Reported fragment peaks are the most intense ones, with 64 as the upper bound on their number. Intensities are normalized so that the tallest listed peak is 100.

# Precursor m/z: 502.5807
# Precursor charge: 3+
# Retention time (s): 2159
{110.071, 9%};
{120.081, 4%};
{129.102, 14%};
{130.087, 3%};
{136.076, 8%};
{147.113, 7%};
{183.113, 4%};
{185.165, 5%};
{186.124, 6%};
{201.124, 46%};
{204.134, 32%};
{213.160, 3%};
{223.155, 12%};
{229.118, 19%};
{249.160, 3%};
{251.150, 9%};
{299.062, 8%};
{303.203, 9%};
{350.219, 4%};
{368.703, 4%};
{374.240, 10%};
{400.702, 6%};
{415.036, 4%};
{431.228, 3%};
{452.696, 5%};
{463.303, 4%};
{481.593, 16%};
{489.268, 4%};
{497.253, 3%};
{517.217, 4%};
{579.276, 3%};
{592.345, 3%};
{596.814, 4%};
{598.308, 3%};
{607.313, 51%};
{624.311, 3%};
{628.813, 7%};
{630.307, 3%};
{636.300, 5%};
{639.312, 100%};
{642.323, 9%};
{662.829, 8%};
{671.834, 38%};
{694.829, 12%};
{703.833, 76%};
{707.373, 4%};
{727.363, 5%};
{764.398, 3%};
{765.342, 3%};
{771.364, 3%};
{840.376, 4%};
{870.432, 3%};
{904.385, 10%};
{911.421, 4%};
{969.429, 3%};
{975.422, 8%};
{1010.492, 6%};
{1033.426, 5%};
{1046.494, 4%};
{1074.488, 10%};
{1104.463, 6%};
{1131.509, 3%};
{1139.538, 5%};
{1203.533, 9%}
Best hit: VEGAREVEM[+15.9949]DAVGK (confidence 99%)
PTMs: oxidation on M9
Chemical formula: C61H104N18O24S
Theoretical neutral mass: 1504.7192 Da
Precursor error: +0.7 ppm
Cleavages seen: 10 of 13
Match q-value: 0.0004
Protein match: Carbamoyl-phosphate synthase [ammonia], mitochondrial (CPS1, P31327)
Location: 1170-1183
Taxon: Homo sapiens
Measured neutral mass: 1504.720 Da
Annotated peaks: y1-18 (129.102) | y1-17 (130.087) | y1 (147.113) | y2-18 (186.124) | a2 (201.124) | y2 (204.134) | b2 (229.118) | y3 (303.203) | y4 (374.240) | y5 (489.268) | y12-64(2+) (607.313) | b6-18 (624.311) | y12-18(2+) (630.307) | y6 (636.300) | y12(2+) (639.312) | b6 (642.323) | y13-64(2+) (671.834) | y13-18(2+) (694.829) | y13(2+) (703.833) | y7 (765.342) | b8 (870.432) | b11-64 (1139.538) | b11 (1203.533)
Probably co-isolated: HIVLEDGTKM[+15.9949]KGY [z=3] - b2 (251.150) | b3 (350.219) | b4 (463.303) | b5 (592.345) | b6 (707.373) | b7 (764.398)

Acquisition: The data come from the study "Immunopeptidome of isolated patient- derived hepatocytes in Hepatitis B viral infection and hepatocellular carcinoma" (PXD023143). Organism: Homo sapiens. Sample conditions: extract: HLA-I bound peptides (immunoprecipitation). The peptides under study were measured in the absence of a protease digestion step. The peptide ions were fragmented by HCD; the mass spectrometer was Orbitrap Fusion Lumos.